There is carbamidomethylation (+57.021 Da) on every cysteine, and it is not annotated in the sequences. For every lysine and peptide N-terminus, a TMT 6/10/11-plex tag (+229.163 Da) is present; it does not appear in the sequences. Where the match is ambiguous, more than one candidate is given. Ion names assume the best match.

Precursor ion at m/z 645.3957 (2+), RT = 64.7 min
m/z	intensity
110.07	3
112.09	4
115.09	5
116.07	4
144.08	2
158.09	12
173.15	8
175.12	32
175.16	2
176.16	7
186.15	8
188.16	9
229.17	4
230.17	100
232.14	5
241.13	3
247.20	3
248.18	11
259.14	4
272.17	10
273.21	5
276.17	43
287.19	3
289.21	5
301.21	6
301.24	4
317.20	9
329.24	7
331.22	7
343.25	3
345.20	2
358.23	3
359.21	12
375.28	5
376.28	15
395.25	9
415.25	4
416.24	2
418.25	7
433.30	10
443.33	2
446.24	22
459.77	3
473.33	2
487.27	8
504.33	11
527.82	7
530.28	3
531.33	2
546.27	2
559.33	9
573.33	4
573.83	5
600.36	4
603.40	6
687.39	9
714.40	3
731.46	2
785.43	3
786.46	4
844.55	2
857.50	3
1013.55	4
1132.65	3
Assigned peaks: tag ion 230.17, a1 289.21, b1 317.20, y1 376.28, a2 418.25, y2 433.30, b2 446.24, y3 504.33, a3 531.33, b3 559.33, y4 603.40, b4 687.39, y5 731.46, b5 786.46, y6 844.55, b6 857.50
Potential peptides:
1. SEIQVAGK (0.99)
Error: +0.9 ppm
Matched intensity: 42%

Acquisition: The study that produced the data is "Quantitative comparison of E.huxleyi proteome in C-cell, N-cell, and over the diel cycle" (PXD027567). The sample material stems from Emiliania huxleyi. The protease here was trypsin. Which instrument and fragmentation? Q Exactive HF and HCD.